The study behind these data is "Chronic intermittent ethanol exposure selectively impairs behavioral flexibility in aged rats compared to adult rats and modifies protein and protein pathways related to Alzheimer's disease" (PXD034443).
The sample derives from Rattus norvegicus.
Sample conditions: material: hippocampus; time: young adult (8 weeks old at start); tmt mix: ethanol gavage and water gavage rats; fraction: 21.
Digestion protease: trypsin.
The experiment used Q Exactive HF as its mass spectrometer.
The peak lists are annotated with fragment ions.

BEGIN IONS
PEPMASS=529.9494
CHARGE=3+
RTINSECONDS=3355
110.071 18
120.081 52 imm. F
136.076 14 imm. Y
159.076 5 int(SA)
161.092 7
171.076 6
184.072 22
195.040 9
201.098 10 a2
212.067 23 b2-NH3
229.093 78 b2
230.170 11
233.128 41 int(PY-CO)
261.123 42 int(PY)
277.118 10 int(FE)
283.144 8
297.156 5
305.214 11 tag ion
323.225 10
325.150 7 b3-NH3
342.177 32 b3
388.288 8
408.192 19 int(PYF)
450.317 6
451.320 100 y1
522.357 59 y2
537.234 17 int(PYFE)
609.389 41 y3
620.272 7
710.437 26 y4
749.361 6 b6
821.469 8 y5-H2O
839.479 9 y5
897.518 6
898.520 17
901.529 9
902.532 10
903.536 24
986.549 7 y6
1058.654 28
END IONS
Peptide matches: {"NNIPYFETSAK[+304.2071]": 0.99}
Mods: a TMTpro tag on K11; Elemental formula: C66[13C]7H111N15[15N]2O22; Error: -0.1 ppm; Residues the ladder does not order: P4-Y5